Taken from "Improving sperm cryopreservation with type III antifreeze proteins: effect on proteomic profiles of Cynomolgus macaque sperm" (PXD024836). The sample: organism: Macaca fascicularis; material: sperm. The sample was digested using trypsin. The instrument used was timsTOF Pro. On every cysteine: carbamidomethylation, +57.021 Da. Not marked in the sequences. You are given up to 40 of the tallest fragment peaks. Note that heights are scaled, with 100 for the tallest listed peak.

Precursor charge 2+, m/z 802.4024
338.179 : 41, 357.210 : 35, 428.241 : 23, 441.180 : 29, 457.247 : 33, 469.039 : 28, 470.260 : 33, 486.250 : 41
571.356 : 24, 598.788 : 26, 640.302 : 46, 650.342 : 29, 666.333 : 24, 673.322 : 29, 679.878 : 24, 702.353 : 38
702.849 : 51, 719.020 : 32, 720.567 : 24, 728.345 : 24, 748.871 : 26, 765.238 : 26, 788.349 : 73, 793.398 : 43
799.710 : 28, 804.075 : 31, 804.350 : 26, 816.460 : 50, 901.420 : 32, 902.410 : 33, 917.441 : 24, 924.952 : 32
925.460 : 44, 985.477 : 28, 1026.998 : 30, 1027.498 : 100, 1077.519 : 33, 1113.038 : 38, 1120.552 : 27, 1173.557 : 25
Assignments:
m/z 816.460: y8
m/z 702.353: y13++
m/z 338.179: b3 +LSH
m/z 673.322: b6 +FST
m/z 788.349: b7 +D
m/z 457.247: y9-H2O++
m/z 793.398: prec-H2O++
m/z 702.849: y13++ iso1
ID: LSHFSTDPVAASIMK
Probability correct: 50%